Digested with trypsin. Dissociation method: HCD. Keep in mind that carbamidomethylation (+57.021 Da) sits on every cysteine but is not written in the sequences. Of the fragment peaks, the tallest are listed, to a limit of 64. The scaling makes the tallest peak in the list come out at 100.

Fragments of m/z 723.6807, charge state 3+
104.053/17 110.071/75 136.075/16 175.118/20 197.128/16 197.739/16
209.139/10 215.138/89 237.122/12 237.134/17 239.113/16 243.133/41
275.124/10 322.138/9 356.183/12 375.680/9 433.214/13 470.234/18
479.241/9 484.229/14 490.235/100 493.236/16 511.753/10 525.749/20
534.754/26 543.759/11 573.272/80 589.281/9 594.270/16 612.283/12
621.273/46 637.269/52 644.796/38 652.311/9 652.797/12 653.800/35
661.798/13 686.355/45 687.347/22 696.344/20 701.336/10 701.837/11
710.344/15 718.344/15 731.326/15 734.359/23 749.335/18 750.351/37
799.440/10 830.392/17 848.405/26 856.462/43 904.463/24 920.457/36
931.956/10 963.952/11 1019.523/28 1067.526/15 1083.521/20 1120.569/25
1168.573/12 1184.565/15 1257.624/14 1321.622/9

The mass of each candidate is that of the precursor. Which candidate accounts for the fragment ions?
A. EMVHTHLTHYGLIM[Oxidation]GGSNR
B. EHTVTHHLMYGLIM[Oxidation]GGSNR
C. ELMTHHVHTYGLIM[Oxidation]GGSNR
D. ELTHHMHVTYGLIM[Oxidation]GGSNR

ELMTHHVHTYGLIM[Oxidation]GGSNR, option C. Matched b and y ions stand at 13 for A, 11 for B, 19 for C and 16 for D.

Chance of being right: 99%
Assignments: 490.235 -> y5, 215.138 -> a2, 573.272 -> y6-64, 110.071 -> H immonium, 637.269 -> y6, 686.355 -> y7-64, 856.462 -> y9-64, 243.133 -> b2, 644.796 -> b11-18(2+), 750.351 -> y7, 920.457 -> y9, 653.800 -> b11(2+), 1019.523 -> y10-64, 848.405 -> b7, 534.754 -> b9-18(2+), 1120.569 -> y11-64, 1083.521 -> y10, 175.118 -> y1, 749.335 -> b6, 237.134 -> internal-HV, 830.392 -> b7-18, 104.053 -> M immonium, 493.236 -> b8(2+), 239.113 -> internal-TH, 594.270 -> b5-18, 136.075 -> Y immonium, 731.326 -> b6-18, 1184.565 -> y11, 710.344 -> b12(2+), 484.229 -> b8-18(2+), 1257.624 -> y12-64, 433.214 -> y4, 612.283 -> b5, 701.837 -> b12-18(2+) isotope, 543.759 -> b9(2+), 963.952 -> y17(2+), 275.124 -> internal-HH, 931.956 -> y17-64(2+), 799.440 -> y8-64, 209.139 -> internal-HV-28, 701.336 -> b12-18(2+), 1321.622 -> y12, 375.680 -> y7(2+), 322.138 -> internal-TYG, 652.311 -> y12-18(2+)